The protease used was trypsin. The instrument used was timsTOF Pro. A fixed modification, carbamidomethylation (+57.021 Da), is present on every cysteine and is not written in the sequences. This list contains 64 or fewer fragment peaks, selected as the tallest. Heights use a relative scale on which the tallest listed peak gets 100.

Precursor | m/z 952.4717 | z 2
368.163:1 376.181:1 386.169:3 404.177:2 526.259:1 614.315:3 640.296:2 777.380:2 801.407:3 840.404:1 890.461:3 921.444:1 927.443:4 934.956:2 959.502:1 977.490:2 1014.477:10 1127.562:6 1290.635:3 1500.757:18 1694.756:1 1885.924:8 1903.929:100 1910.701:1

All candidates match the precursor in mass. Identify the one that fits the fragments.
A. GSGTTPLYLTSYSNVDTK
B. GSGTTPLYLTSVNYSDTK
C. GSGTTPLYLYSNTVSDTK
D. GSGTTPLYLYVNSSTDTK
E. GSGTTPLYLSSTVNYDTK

Candidate E, GSGTTPLYLSSTVNYDTK.

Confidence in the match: 0.99
Annotation: a5 (376.18), b5-H2O (386.17), b5 (404.18), y4 (526.26), b7 (614.32), y5 (640.30), b8 (777.38), y14++ (801.41), y7 (840.40), b9 (890.46), y8 (927.44), b10 (977.49), y9 (1014.48), y10 (1127.56), y11 (1290.64), y13 (1500.76), precursor (1903.93)